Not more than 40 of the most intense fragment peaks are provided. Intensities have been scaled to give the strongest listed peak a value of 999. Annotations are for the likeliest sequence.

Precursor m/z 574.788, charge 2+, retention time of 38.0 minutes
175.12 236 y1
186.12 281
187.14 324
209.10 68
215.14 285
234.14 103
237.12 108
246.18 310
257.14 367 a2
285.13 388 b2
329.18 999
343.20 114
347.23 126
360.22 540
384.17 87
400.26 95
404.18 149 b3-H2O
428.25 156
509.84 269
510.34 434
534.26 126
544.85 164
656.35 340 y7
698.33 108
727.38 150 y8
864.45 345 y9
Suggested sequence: HFHAPGGNGVR
Probability correct: 90%
PTMs: none
Source protein: Biotin carboxylase (accC, P37798)
Protein's organism: Pseudomonas aeruginosa
Neutral mass: 1147.561 Da
Stretches of unproven order: H1-F2, P5-V10

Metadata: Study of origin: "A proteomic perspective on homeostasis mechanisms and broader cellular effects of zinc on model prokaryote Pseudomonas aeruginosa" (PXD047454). organism=Pseudomonas aeruginosa PAO1. Proteomic study of how zinc availability affects Pseudomonas aeruginosa, comparing cultures grown in M9 minimal medium with or without 14.2 µM added Zn2+. Strain MPAO1 and a cntM knockout unable to make the zinc-complexing metabolite pseudopaline were used, with biological triplicates analysed by both DDA and DIA. Conditions of this sample: material: cells; medium: M9 minimal medium; time: 16 h (mid-log phase). The proteins had been digested by trypsin. The mass spectrometer was Q Exactive.